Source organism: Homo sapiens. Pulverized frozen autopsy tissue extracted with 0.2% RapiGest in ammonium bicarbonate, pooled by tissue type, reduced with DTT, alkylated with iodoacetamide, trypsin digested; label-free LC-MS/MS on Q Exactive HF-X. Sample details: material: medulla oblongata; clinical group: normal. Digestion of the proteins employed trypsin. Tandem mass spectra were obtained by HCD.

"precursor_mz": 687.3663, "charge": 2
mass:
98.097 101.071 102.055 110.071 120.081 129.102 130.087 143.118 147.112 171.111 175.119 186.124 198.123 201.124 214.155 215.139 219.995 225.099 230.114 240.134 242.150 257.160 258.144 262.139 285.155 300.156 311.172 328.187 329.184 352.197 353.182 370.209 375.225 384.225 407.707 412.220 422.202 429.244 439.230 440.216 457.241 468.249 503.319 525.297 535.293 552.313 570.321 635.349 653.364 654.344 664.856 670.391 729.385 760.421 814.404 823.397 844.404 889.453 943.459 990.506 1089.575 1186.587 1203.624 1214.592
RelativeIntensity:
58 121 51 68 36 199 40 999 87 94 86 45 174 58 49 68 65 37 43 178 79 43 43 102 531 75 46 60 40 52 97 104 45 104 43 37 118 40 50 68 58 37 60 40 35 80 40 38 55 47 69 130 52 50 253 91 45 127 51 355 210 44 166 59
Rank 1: [Carbamidomethyl]-LNVTEQEKIDK (moderate, 80%) or something else (very weak, 20%)
Measured neutral mass: 1372.718 Da
Labelled peaks:
101.071,imm. Q
102.055,imm. E
129.102,y1-H2O
130.087,y1-NH3
143.118,a1
147.112,y1
171.111,b1
201.124,internal-VT
240.134,internal-EK-H2O
257.160,a2
258.144,internal-EK
262.139,y2
285.155,b2
375.225,y3
384.225,b3
468.249,b4-NH3
503.319,y4
760.421,y6
889.453,y7
990.506,y8
1089.575,y9
1186.587,y10-NH3
1203.624,y10